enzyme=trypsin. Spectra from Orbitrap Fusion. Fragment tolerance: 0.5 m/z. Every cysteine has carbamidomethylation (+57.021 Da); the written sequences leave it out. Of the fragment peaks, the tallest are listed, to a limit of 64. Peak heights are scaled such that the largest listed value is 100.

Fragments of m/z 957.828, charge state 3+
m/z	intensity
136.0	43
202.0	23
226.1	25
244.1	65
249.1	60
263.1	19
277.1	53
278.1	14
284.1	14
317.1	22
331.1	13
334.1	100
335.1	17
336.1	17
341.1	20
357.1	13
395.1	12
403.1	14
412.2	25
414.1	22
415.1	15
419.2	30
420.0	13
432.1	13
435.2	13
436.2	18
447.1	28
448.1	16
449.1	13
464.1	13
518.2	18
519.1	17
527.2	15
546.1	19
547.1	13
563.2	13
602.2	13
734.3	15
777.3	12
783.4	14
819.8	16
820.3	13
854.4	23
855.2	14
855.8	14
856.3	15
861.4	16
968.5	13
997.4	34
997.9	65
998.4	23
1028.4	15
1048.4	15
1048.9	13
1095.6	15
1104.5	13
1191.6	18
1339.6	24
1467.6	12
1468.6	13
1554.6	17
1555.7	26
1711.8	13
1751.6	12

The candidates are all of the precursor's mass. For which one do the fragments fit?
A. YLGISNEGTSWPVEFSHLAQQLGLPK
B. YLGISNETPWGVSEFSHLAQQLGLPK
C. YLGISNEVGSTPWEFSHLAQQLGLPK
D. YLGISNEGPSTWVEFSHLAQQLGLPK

Choice B (YLGISNETPWGVSEFSHLAQQLGLPK).

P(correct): 99%
Fragment annotation:
b(3)	334.1
y(2)	244.1
y(18)++	997.9
a(2)	249.1
b(2)	277.1
immonium Y	136.0
a(4)	419.2
b(4)	447.1
y(2)-H2O	226.1
y(8)	854.4
y(4)	414.1
y(11)	1191.6
b(8)-NH3	861.4
y(5)	527.2
y(19)++	1048.4
y(13)++	734.3
y(16)++	856.3
y(8) iso1	855.2
y(7)	783.4
y(10)	1104.5
y(13) iso1	1468.6
y(3)	357.1
b(7)	777.3
y(13)	1467.6